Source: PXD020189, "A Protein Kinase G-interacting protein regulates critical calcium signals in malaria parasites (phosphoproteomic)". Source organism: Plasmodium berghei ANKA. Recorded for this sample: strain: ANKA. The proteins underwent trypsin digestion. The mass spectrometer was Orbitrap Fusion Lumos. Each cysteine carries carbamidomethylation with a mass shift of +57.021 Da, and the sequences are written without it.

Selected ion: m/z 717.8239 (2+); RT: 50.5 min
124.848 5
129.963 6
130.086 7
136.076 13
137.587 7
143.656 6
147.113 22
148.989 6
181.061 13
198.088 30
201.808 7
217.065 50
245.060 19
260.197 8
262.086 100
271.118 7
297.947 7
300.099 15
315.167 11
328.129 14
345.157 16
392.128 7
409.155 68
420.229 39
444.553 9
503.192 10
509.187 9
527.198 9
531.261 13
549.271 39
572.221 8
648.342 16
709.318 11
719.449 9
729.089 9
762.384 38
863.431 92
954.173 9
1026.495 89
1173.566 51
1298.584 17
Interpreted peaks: 130.086 -> y1-NH3 | 136.076 -> Imm-Y | 147.113 -> y1 | 198.088 -> b2-CH4SO | 245.060 -> b2-NH3 | 260.197 -> y2 | 262.086 -> b2 | 315.167 -> internal TNV | 345.157 -> b3-CH4SO | 392.128 -> b3-NH3 | 409.155 -> b3 | 420.229 -> y3 | 503.192 -> internal NVEC | 531.261 -> y4-H2O | 549.271 -> y4 | 572.221 -> b4 | 648.342 -> y5 | 709.318 -> precursor-NH3++ | 762.384 -> y6 | 863.431 -> y7 | 1026.495 -> y8 | 1173.566 -> y9
Suggested sequence: M(+15.99)NFYTNVECIK
Confidence: 99%
Mods: oxidation on M1 | Calculated monoisotopic mass: 1433.6319 Da | Precursor error: +0.9 ppm | Matched intensity: 77% | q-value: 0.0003 | Organism: Plasmodium berghei | Order not fixed by the main ion series: M1-N2